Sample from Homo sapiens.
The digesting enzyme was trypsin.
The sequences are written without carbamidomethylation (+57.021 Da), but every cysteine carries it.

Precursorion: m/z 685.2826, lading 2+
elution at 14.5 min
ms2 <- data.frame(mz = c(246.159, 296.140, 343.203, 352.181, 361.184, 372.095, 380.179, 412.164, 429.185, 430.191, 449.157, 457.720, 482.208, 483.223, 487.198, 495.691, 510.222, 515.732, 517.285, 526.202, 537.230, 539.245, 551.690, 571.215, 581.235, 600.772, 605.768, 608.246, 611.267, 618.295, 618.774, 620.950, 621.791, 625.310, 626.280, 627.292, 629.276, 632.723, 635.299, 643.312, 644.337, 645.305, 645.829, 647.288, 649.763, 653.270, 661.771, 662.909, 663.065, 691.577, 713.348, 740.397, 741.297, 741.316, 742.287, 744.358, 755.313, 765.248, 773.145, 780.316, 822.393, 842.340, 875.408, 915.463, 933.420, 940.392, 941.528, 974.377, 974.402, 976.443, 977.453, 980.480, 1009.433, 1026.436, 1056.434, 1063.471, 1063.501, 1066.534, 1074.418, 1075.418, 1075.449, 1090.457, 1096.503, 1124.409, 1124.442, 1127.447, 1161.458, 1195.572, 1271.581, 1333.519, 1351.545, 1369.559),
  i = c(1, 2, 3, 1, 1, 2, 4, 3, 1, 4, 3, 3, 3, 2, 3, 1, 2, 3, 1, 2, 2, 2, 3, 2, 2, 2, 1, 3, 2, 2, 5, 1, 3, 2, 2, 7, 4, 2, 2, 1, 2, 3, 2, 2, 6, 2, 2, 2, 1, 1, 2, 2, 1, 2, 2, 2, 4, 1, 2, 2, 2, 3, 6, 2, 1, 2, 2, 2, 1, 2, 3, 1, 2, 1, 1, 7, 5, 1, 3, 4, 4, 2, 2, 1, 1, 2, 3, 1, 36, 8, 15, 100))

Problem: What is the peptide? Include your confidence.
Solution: AHSTMTGS(ph)GVDAR
How sure: very likely, 95%
Lower-ranked matches: none found

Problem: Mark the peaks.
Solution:
- p, 1369.559
- y11-H3PO4, 1063.471
- y12 2+, 649.763
- y9-H3PO4, 875.408
- b6, 629.276
- b8-H3PO4, 755.313
- y9 2+, 487.198
- y8, 842.340
- y10, 1074.418
- y11, 1161.458
- y11 2+, 581.235
- y8-H3PO4, 744.358
- b3, 296.140
- b5-H2O, 510.222
- y12-H3PO4 2+, 600.772
- y10-H3PO4, 976.443
- b6-H2O, 611.267
- y7-H3PO4, 643.312
- y7, 741.297
- y2, 246.159
- b11-H3PO4, 1026.436
- y3, 361.184
- y10-H2O, 1056.434
- b11, 1124.409

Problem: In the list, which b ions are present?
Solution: b3, b6 and b11.

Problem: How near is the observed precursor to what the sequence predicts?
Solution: The theoretical m/z is 685.2819, which gives an error of +1.0 ppm.